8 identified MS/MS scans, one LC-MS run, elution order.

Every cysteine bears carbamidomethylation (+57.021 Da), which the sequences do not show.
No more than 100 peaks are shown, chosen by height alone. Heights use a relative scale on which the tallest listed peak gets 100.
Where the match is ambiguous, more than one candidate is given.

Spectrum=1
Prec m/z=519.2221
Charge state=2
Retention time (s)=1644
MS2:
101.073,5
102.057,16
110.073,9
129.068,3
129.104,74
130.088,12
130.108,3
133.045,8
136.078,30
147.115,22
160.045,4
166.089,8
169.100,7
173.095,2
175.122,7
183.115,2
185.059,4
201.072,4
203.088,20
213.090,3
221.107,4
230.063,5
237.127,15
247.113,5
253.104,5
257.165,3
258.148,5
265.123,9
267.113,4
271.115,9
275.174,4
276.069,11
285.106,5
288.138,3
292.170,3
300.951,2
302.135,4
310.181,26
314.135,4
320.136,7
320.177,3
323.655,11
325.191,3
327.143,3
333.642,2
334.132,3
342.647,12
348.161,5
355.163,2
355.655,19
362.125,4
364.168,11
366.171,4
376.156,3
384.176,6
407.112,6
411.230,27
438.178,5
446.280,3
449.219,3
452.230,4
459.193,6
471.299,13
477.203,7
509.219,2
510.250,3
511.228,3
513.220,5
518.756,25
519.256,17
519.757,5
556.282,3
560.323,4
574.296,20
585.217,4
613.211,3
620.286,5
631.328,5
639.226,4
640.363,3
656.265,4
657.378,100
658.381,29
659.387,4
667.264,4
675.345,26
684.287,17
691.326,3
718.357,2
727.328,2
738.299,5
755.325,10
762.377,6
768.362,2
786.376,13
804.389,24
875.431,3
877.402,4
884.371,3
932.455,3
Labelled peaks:
147.115 y1+ +K
275.174 y2+ +Q
471.299 y4+ +PV
631.328 y5+ +C
762.377 y6+ +M
877.402 y7+ +D
276.069 b2+ +CD
407.112 b3+ +M
129.104 y1-H2O+
130.088 y1-NH3+
257.165 y2-H2O+
258.148 y2-NH3+
133.045 a1+
101.073 imm. Q
130.108 y1-H2O+ isotope
Assignment: CDMCPVQK
Est. probability: 90%
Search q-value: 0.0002
Protein: Adenine DNA glycosylase (mutY, A0A2X0S7G7)

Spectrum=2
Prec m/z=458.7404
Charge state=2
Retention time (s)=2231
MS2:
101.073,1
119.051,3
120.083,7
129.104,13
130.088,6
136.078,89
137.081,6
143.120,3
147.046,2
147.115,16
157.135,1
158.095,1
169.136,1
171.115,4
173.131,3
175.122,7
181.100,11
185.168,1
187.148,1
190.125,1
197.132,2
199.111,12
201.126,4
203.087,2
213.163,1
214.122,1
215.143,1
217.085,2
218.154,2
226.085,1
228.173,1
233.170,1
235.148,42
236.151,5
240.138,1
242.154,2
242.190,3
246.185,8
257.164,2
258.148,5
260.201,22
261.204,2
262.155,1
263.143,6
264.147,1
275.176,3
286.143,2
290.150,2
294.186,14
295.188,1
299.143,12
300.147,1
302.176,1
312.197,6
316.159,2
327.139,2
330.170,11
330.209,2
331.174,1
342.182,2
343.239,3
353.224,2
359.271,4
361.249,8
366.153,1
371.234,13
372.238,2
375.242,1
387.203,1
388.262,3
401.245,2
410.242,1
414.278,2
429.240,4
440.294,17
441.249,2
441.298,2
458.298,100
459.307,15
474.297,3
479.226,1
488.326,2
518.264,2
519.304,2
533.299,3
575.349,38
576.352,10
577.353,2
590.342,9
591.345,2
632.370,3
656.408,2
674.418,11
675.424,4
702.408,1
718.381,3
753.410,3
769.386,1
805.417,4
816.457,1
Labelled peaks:
147.115 y1+ +K
275.176 y2+ +Q
388.262 y3+ +L
519.304 y4+ +M
590.342 y5+ +A
753.410 y6+ +Y
327.139 b2+ +YY
129.104 y1-H2O+
130.088 y1-NH3+
257.164 y2-H2O+
258.148 y2-NH3+
371.234 y3-NH3+
299.143 a2+
366.153 internal-YAM
101.073 imm. Q
136.078 imm. Y
137.081 imm. Y isotope
300.147 a2+ isotope
372.238 y3-NH3+ isotope
591.345 y5+ isotope
Assignment: YYAMLQK
Est. probability: 99%
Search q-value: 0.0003
Protein: Glycosyltransferase (BTBSAS_20197, A0A1D2KT39)

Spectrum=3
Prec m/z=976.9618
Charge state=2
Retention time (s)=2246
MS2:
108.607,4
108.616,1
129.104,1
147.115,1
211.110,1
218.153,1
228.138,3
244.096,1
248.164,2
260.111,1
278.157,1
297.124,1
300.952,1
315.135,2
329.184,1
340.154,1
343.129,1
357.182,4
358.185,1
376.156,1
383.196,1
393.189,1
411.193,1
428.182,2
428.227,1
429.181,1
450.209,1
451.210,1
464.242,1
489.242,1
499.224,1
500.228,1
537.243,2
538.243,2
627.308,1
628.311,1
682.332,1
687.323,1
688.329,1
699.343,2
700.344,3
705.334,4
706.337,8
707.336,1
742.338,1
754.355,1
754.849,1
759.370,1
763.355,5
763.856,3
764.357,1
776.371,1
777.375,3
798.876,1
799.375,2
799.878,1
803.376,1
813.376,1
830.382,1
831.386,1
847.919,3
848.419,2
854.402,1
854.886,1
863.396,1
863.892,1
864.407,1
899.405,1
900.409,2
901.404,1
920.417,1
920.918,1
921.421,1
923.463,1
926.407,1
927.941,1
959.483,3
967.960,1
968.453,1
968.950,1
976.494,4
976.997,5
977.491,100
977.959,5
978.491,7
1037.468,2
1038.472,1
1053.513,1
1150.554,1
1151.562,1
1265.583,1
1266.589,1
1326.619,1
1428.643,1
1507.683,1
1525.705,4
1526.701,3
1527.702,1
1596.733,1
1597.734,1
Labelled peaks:
147.115 y1+ +K
248.164 y2+ +T
464.242 y4+ +SE
627.308 y5+ +Y
742.338 y6+ +D
813.376 y7+ +A
900.409 y8+ +S
1037.468 y9+ +H
1150.554 y10+ +I
1265.583 y11+ +D
1428.643 y12+ +Y
1525.705 y13+ +P
763.355 y13++
1596.733 y14+ +A
798.876 y14++
863.396 y15++ +E
920.417 y16++ +N
228.138 b2+ +IN
357.182 b3+ +E
803.376 b7+
1053.513 b9+ +IH
1326.619 b12+ +SAD
129.104 y1-H2O+
1507.683 y13-H2O+
754.355 y13-H2O++
754.849 y13-NH3++
854.886 y15-NH3++
211.110 b2-NH3+
340.154 b3-NH3+
411.193 b4-NH3+
329.184 a3+
967.960 precursor-H2O++
968.453 precursor-NH3++
297.124 internal-NEA-H2O
315.135 internal-NEA
376.156 internal-PYD
489.242 internal-PYDI
358.185 b3+ isotope
628.311 y5+ isotope
763.856 y13++ isotope
764.357 y13++ 2nd isotope
799.375 y14++ isotope
799.878 y14++ 2nd isotope
863.892 y15++ isotope
920.918 y16++ isotope
921.421 y16++ 2nd isotope
968.950 precursor-NH3++ isotope
1038.472 y9+ isotope
1151.562 y10+ isotope
1266.589 y11+ isotope
1526.701 y13+ isotope
1527.702 y13+ 2nd isotope
1597.734 y14+ isotope
Assignment: INEAPYDIHSADYSETK
Est. probability: 99%
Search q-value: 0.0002

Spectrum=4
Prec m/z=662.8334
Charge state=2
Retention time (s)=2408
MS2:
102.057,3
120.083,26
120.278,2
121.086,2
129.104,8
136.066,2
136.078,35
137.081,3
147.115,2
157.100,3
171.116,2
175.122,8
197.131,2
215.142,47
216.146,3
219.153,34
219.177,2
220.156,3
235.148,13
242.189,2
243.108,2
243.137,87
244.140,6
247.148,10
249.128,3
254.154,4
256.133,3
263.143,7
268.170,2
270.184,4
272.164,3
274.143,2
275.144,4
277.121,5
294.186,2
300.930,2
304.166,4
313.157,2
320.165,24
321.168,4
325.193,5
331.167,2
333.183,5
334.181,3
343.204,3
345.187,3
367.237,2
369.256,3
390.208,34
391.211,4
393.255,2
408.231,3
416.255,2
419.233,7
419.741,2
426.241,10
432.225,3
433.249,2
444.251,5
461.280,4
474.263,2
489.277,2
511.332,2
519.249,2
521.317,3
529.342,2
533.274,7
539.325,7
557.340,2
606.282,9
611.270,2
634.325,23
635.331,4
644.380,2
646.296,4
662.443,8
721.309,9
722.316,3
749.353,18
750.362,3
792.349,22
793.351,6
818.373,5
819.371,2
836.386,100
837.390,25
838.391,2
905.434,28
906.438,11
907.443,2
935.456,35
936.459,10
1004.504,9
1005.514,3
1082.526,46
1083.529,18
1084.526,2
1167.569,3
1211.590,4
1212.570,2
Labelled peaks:
175.122 y1+ +R
304.166 y2+ +E
432.225 y3+ +Q
533.274 y4+ +T
634.325 y5+ +T
749.353 y6+ +D
836.386 y7+ +S
935.456 y8+ +V
1082.526 y9+ +F
243.137 b2+ +LE
390.208 b3+ +F
489.277 b4+ +V
818.373 y7-H2O+
215.142 a2+
461.280 a4+
219.153 internal-FV-CO
247.148 internal-FV
249.128 internal-EF-CO
277.121 internal-EF
313.157 internal-TTQ-H2O
331.167 internal-TTQ
334.181 internal-FVS
102.057 imm. E
120.083 imm. F
121.086 imm. F isotope
216.146 a2+ isotope
220.156 internal-FV-CO isotope
244.140 b2+ isotope
391.211 b3+ isotope
635.331 y5+ isotope
750.362 y6+ isotope
819.371 y7-H2O+ isotope
837.390 y7+ isotope
838.391 y7+ 2nd isotope
936.459 y8+ isotope
1083.529 y9+ isotope
1084.526 y9+ 2nd isotope
Assignment: LEFVSDTTQER
Est. probability: 99%
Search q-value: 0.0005
Likely co-fragmented peptide: GVYVLADSGEGEK/2 at m/z 662.34, with y1+ 147.115, b2+ 157.100, b3+ 320.165, y3+ 333.183, b4+ 419.233, y5+ 519.249, y6+ 606.282, y7+ 721.309, y8+ 792.349, y9+ 905.434, y10+ 1004.504, y11+ 1167.569

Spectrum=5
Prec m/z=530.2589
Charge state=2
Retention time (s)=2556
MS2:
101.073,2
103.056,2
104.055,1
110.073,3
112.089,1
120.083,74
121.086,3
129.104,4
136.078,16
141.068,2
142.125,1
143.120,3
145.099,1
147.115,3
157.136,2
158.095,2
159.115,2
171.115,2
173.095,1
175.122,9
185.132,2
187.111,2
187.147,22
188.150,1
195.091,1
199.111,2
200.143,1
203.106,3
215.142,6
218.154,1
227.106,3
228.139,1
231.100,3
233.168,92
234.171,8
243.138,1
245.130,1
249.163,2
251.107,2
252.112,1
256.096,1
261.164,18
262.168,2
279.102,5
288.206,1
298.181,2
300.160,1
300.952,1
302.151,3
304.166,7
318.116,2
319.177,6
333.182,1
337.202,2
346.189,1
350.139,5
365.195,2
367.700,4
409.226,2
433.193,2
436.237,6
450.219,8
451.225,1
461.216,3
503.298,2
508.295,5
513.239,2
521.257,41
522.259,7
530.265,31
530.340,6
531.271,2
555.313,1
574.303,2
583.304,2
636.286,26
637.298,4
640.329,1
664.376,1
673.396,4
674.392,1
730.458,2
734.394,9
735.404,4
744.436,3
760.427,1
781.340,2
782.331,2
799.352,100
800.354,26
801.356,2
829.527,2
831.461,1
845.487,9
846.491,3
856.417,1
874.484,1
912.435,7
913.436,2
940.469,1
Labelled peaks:
175.122 y1+ +R
319.177 y3+ +GS
450.219 y4+ +M
521.257 y5+ +A
636.286 y6+ +D
799.352 y7+ +Y
912.435 y8+ +I
261.164 b2+ +FI
158.095 y1-NH3+
245.130 y2-NH3+
302.151 y3-NH3+
433.193 y4-NH3+
781.340 y7-H2O+
782.331 y7-NH3+
233.168 a2+
251.107 internal-YD-CO
279.102 internal-YD
318.116 internal-DAM
350.139 internal-YDA
104.055 imm. M
112.089 imm. R-NH3
120.083 imm. F
136.078 imm. Y
121.086 imm. F isotope
234.171 a2+ isotope
262.168 b2+ isotope
451.225 y4+ isotope
522.259 y5+ isotope
800.354 y7+ isotope
801.356 y7+ 2nd isotope
913.436 y8+ isotope
Assignment: FIYDAMGSR
Est. probability: 99%
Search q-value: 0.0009
Likely co-fragmented peptide: HGGIAFGTDPEVAYR/3 at m/z 530.60, with b2+ 195.091, b3+ 252.112, y3+ 409.226, b5+ 436.237, y4+ 508.295, b6+ 583.304, b7+ 640.329, y6+ 734.394

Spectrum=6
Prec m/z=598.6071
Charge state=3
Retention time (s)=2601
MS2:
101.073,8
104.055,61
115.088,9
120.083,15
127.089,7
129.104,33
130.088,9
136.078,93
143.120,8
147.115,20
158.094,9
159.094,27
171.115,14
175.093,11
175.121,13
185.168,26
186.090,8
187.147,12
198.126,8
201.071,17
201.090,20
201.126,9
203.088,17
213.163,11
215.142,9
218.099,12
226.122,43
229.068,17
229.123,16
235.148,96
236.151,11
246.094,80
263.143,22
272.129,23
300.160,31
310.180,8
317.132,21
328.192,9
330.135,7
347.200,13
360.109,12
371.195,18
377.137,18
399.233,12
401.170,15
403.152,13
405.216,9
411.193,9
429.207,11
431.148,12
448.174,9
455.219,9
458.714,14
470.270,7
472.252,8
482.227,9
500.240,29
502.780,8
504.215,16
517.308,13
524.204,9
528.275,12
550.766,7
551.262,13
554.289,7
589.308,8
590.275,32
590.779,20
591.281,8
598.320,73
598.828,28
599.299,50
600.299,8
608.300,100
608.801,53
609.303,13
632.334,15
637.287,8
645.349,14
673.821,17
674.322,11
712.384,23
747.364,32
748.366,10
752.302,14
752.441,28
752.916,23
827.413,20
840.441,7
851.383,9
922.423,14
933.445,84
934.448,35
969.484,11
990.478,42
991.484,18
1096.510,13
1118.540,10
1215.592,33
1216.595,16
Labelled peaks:
175.121 y1+ +R
405.216 y3+ +TE
712.384 y6+ +IGH
827.413 y7+ +D
990.478 y8+ +Y
1118.540 y9+ +Q
1215.592 y10+ +P
608.300 y10++
673.821 y11++ +M
246.094 b2+ +MN
377.137 b3+ +M
448.174 b4+ +A
158.094 y1-NH3+
550.766 y9-H2O++
551.262 y9-NH3++
229.068 b2-NH3+
360.109 b3-NH3+
431.148 b4-NH3+
218.099 a2+
317.132 internal-NMA
504.215 internal-PQYD
674.322 internal-PQYDIG
101.073 imm. Q
104.055 imm. M
136.078 imm. Y
608.801 y10++ isotope
609.303 y10++ 2nd isotope
991.484 y8+ isotope
1216.595 y10+ isotope
Assignment: MNMAMPQYDIGHTER
Est. probability: 99%
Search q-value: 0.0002
Protein: Coproporphyrinogen III oxidase (hemG, A0A1D2L3L6)
Likely co-fragmented peptide: VYWDDGIAEK/2 at m/z 598.30, with y1+ 147.115, b2+ 263.143, y3+ 347.200, y5+ 517.308, y6+ 632.334, y7+ 747.364, y8+ 933.445, y9+ 1096.510

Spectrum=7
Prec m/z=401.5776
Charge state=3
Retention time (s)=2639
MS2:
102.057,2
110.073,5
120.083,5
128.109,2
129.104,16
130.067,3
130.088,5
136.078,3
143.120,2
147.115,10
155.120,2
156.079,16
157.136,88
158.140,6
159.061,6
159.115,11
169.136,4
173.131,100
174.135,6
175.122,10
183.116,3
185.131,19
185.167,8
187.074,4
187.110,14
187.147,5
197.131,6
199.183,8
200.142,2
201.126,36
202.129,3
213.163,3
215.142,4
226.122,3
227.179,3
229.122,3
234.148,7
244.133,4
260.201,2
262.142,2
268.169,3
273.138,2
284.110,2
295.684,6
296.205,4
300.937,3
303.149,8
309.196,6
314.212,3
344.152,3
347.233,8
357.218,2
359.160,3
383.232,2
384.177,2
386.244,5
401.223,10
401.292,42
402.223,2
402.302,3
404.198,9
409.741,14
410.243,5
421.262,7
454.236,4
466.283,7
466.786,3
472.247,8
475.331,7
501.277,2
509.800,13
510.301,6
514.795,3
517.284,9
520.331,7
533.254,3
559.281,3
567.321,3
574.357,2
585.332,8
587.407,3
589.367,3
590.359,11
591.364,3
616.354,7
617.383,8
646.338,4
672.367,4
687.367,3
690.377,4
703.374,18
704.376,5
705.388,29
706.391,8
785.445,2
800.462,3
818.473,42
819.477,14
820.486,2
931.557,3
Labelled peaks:
147.115 y1+ +K
234.148 y2+ +S
347.233 y3+ +L
475.331 y4+ +K
590.359 y5+ +D
295.684 y5++
705.388 y6+ +D
818.473 y7+ +L
409.741 y7++
931.557 y8+ +L
466.283 y8++
509.800 y9++ +S
185.131 b2+ +AL
129.104 y1-H2O+
130.088 y1-NH3+
800.462 y7-H2O+
157.136 a2+
314.212 internal-LSL
344.152 internal-LDD
357.218 internal-DKL
359.160 internal-DDK
472.247 internal-LDDK
158.140 a2+ isotope
410.243 y7++ isotope
466.786 y8++ isotope
510.301 y9++ isotope
591.364 y5+ isotope
706.391 y6+ isotope
819.477 y7+ isotope
820.486 y7+ 2nd isotope
Assignment: ALSLLDDKLSK
Est. probability: 99%
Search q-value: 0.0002
Protein: Quaternary amine transport ATP-binding protein (opuAA, A0A1D2KA31)

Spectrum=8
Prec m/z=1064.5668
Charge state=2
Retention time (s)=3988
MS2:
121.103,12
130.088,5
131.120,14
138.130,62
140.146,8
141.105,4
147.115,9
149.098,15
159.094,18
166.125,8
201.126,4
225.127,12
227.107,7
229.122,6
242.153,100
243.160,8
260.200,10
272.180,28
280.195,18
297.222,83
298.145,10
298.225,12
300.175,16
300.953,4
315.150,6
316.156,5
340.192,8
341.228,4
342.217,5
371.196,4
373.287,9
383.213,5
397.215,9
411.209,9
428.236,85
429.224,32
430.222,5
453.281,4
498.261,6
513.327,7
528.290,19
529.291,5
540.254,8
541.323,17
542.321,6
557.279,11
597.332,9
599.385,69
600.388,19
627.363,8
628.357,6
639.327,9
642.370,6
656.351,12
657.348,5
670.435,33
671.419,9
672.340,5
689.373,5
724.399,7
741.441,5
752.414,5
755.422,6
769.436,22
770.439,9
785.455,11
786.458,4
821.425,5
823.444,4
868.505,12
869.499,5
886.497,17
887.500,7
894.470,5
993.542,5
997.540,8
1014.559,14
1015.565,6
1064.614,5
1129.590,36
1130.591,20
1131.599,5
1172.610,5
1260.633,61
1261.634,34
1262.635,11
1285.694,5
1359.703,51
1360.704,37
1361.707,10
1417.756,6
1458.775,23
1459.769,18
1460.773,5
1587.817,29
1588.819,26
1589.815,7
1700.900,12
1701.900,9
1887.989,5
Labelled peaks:
147.115 y1+ +K
260.200 y2+ +L
373.287 y3+ +L
599.385 y5+ +PE
785.455 y7+ +DA
886.497 y8+ +T
1014.559 y9+ +Q
1129.590 y10+ +D
1260.633 y11+ +M
1359.703 y12+ +V
1458.775 y13+ +V
1587.817 y14+ +E
1700.900 y15+ +I
242.153 b2+ +LQ
428.236 b3+ +W
541.323 b4+ +I
769.436 b6+ +EV
868.505 b7+ +V
130.088 y1-NH3+
997.540 y9-NH3+
225.127 b2-NH3+
411.209 b3-NH3+
752.414 b6-NH3+
513.327 a4+
741.441 a6+
201.126 internal-EV-CO
227.107 internal-PE
229.122 internal-EV
272.180 internal-WI-CO
298.145 internal-APE
300.175 internal-WI
315.150 internal-QW
340.192 internal-PEL
528.290 internal-WIEV
557.279 internal-QWIE
159.094 imm. W
529.291 internal-WIEV isotope
542.321 b4+ isotope
600.388 y5+ isotope
770.439 b6+ isotope
786.458 y7+ isotope
887.500 y8+ isotope
1015.565 y9+ isotope
1130.591 y10+ isotope
1131.599 y10+ 2nd isotope
1261.634 y11+ isotope
1262.635 y11+ 2nd isotope
1360.704 y12+ isotope
1361.707 y12+ 2nd isotope
1459.769 y13+ isotope
1460.773 y13+ 2nd isotope
1588.819 y14+ isotope
1589.815 y14+ 2nd isotope
1701.900 y15+ isotope
Assignment: LQWIEVVMDQTDAPELLK
Est. probability: 99%
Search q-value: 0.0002

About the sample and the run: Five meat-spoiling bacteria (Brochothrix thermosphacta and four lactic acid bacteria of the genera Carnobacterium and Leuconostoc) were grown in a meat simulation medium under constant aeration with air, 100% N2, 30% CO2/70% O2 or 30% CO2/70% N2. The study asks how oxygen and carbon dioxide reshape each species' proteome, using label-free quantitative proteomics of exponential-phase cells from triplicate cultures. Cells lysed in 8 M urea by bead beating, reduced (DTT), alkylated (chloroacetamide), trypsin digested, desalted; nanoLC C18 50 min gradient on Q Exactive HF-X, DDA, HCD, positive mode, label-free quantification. Sample conditions: material: bacterial cells; medium: meat simulation medium; time: exponential growth phase. The enzyme used for digestion was trypsin. Data were collected with HCD fragmentation on Q Exactive HF-X.